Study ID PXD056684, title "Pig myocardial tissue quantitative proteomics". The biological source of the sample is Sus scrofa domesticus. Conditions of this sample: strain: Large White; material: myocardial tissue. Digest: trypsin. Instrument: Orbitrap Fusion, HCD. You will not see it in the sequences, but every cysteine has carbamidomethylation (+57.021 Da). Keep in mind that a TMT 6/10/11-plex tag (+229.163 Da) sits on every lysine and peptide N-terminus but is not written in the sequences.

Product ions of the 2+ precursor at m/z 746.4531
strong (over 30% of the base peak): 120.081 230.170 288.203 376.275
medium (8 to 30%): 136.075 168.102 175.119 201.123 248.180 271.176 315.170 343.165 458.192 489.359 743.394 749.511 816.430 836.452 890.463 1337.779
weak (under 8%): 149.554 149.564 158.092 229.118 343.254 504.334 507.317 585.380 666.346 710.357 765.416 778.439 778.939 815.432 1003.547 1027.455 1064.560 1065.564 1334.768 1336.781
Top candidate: PGMLDFILK (high)
Molecular formula: C65[13C]8H120N12[15N]2O16S; Precursor error: -1.3 ppm; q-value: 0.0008; Observed mass: 1490.892 Da; Order taken from the database: P1-D5
Fragment assignments: y1 = 376.275, y2 = 489.359, y4 = 749.511, b5 = 743.394, b6 = 890.463, b7 = 1003.547, imm(F) = 120.081, intact tag = 230.170